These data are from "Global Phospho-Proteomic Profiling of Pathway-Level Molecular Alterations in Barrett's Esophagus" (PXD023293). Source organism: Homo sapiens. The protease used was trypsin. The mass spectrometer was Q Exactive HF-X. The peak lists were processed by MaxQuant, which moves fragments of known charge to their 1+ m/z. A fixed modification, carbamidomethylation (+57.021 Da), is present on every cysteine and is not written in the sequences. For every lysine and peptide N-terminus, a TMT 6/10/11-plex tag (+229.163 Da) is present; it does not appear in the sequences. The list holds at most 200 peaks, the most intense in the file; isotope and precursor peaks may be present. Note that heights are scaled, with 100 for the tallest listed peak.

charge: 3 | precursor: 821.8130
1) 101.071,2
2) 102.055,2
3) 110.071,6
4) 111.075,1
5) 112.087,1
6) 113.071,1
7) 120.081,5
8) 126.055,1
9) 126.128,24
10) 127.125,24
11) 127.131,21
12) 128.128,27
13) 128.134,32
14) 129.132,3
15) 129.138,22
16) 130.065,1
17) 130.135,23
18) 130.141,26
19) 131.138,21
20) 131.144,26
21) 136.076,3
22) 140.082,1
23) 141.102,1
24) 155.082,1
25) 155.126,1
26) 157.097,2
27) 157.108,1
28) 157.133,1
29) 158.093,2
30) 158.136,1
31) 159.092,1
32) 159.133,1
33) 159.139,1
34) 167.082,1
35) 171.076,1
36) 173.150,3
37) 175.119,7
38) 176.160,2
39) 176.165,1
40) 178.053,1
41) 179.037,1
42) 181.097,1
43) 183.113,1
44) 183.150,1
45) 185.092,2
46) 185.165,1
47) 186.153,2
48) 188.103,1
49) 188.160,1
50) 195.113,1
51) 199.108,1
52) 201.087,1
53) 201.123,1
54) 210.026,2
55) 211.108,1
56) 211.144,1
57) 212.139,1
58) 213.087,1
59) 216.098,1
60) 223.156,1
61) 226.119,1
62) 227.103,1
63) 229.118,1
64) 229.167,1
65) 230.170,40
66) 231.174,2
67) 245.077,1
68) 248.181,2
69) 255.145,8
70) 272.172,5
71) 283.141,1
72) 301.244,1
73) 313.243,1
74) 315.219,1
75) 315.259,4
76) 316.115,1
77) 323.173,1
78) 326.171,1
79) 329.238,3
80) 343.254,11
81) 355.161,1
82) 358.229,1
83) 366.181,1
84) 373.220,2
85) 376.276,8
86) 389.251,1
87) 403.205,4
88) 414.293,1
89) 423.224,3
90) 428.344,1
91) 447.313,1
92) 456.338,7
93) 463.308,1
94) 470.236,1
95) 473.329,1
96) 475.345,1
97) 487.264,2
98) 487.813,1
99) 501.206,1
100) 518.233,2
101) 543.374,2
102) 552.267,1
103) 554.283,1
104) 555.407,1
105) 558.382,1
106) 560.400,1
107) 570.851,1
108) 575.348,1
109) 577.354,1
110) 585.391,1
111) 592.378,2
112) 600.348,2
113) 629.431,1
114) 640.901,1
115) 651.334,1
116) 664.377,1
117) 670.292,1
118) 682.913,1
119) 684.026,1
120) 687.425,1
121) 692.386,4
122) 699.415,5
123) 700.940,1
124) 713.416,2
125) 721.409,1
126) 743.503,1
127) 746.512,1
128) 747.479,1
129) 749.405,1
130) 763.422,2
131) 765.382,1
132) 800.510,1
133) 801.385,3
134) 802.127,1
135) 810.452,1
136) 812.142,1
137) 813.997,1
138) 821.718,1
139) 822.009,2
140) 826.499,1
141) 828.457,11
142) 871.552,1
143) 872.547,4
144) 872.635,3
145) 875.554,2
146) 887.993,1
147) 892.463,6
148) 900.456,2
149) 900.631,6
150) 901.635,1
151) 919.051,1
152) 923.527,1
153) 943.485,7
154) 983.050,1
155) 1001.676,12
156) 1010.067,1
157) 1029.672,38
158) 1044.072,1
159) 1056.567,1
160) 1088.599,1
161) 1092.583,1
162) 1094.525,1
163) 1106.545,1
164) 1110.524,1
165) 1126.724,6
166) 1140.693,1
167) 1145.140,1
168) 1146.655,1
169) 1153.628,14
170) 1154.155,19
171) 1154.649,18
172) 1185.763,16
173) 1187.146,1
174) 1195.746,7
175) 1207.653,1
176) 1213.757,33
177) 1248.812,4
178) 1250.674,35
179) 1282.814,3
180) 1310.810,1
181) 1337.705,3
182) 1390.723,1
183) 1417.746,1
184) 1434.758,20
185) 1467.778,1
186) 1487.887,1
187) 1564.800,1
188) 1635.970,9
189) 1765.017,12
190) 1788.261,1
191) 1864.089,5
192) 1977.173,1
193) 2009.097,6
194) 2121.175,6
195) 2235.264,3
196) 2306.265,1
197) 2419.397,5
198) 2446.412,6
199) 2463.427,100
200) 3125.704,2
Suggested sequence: LLSKEPSPPIDEVINTPR
Estimated confidence: 0.99
Chemical formula: C105[13C]8H189N25[15N]2O33 | Calculated mass: 2462.4150 Da | Share of listed intensity explained: 77% | Cleavages seen: 17 of 17 | Protein: Importin subunit alpha-7 (KPNA6, O60684) | Position in protein: 107-124 | Species: Homo sapiens | Measured neutral mass: 2462.417 Da | Residues the ladder does not order: none
Matched peaks: parent = 2463.427, cleaved tag = 230.170, b5 = 1029.672, y11 = 1250.674, b7 = 1213.757, tag reporter = 128.134, tag reporter = 128.128, tag reporter = 131.144, tag reporter = 130.141, tag reporter = 126.128, tag reporter = 127.125, tag reporter = 130.135, tag reporter = 129.138, tag reporter = 131.138, tag reporter = 127.131, y13 = 1434.758, a7 = 1185.763, y10 = 1153.628, a5 = 1001.676, b12 = 1765.017, b1 = 343.254, y7 = 828.457, b11 = 1635.970, y2-NH3 = 255.145, y8 = 943.485, y1 = 175.119, b2 = 456.338, b7-H2O = 1195.746, b6 = 1126.724, b4 = 900.631, y17 = 2121.175, b13 = 1864.089, y6 = 699.415, y2 = 272.172, a1 = 315.259, a8 = 1282.814, y12 = 1337.705, tag reporter = 129.132, a4 = 872.635, internal-PPID = 423.224, cleaved tag isotope = 231.174, y5 = 600.348, imm. E = 102.055, y4 = 487.264, b3 = 543.374, y3 = 373.220, internal-PS = 185.092, internal-PS-CO = 157.097, y1-NH3 = 158.093, internal-PPIDEV = 651.334, imm. R-NH3 = 112.087, internal-PI-CO = 183.150, internal-PI = 211.144, b8 = 1310.810, internal-TP = 199.108, b14 = 1977.173, y4-NH3 = 470.236, internal-TP-H2O = 181.097, internal-DE = 245.077, y9 = 1056.567, internal-PID = 326.171, internal-PP = 195.113, a2 = 428.344, internal-PPIDE = 552.267, y1-H2O = 157.108, y7-H2O = 810.452, b4 isotope = 901.635, internal-PS-H2O = 167.082, internal-NT = 216.098, internal-PIDEV = 554.283, internal-LS-H2O = 183.113, internal-LS = 201.123, internal-NT-CO = 188.103, internal-LSKE = 687.425, internal-EP = 227.103, internal-ID = 229.118, internal-LSK = 558.382